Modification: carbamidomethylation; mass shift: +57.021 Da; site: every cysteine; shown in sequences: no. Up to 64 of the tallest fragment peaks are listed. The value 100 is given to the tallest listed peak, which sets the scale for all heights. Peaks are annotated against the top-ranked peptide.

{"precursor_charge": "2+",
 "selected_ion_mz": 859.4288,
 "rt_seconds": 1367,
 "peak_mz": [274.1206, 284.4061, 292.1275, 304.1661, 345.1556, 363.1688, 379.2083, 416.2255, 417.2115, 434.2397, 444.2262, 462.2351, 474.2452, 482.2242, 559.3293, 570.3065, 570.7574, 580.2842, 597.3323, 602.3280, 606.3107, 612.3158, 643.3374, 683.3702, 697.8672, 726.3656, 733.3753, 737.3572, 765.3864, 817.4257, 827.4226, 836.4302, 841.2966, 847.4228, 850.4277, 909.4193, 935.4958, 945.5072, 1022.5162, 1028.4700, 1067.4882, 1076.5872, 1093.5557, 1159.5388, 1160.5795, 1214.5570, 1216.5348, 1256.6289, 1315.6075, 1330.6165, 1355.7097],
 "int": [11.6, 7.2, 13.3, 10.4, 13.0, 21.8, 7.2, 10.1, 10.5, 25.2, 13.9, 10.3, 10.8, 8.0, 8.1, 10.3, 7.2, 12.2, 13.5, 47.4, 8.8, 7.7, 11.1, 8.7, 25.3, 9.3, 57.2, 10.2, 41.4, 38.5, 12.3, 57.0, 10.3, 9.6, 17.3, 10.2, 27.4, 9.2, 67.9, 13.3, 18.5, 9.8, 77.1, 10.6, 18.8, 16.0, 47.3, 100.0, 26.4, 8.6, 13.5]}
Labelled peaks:
y6 602.3280
y7 +Y 765.3864
y8 +A 836.4302
y9 +V 935.4958
y10 +S 1022.5162
y11 +A 1093.5557
y12 +Y 1256.6289
y13 +V 1355.7097
b3 +FGS 292.1275
b4 +A 363.1688
b5 +V 462.2351
b3-18 274.1206
b4-18 345.1556
b5-18 444.2262
a5 434.2397
parent-18^2 850.4277
Putative peptide: FGSAVYASVAYPTATGR, 99%
PTMs: none
Precursor error: -2.4 ppm
Intensity explained: 52%
Bonds covered: 9 of 16
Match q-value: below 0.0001
Order taken from the database: F1-S3, P12-R17

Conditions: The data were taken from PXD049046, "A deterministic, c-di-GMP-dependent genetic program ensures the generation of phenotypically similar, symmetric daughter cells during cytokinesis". The sample was prepared from Myxococcus xanthus. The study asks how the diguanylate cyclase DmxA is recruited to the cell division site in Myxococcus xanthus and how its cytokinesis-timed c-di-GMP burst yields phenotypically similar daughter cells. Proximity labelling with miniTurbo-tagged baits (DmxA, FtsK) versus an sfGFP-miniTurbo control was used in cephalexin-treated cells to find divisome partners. Experimental condition: material: cells; treatment: biotin 100 µM and cephalexin 35 µg/ml; time: 4 h; medium: 1% CTT liquid medium; extract: streptavidin enrichment of biotinylated proteins, on-bead tryptic digest. Digested with trypsin. Spectra were recorded on Orbitrap Exploris 480 using HCD fragmentation.